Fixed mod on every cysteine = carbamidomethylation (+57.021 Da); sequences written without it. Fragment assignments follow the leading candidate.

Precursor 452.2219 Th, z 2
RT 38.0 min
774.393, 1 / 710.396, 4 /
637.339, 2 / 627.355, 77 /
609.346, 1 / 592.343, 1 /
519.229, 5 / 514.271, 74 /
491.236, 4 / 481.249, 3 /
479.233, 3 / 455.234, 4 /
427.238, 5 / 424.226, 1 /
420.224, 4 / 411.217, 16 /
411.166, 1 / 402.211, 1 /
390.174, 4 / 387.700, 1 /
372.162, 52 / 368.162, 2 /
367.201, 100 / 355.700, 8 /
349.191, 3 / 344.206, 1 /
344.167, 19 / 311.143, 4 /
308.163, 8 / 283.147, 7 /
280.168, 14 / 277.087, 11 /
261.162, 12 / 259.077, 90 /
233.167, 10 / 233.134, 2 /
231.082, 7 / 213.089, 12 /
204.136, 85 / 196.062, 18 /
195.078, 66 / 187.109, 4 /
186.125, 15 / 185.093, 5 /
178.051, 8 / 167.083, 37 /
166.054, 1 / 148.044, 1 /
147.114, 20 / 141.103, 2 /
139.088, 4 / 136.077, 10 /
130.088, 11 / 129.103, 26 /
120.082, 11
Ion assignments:
147.114  y1
204.136  y2
367.201  y3
514.271  y4
627.355  y5
774.393  y6
387.700  y6 2+
277.087  b2
390.174  b3
129.103  y1-H2O
130.088  y1-NH3
186.125  y2-H2O
187.109  y2-NH3
349.191  y3-H2O
710.396  y6-CH4SO
355.700  y6-CH4SO 2+
213.089  b2-CH4SO
259.077  b2-H2O
372.162  b3-H2O
519.229  b4-H2O
420.224  precursor-CH4SO 2+
233.167  int(LF-CO)
261.162  int(LF)
283.147  int(FY-CO)
311.143  int(FY)
368.162  int(FYG)
424.226  int(LFY)
481.249  int(LFYG)
120.082  immonium F
136.077  immonium Y
Proposed sequence: EM(+15.99)LFYGK - 99%
Modified residues: oxidation on M2 | Chemical formula: C42H62N8O12S | Calculated monoisotopic mass: 902.4208 Da | Mass error: +9.3 ppm | Intensity explained: 74% | Cleavages seen: 6 of 6 | Protein: N-formyl peptide receptor 2 (FPR2, P25090) | Location: 270-276 | Protein's organism: Homo sapiens | Observed mass: 902.429 Da | Residues the ladder does not order: none

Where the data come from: The sample originates from Homo sapiens. Peptides were produced with trypsin as the protease. Fragmentation mode: HCD.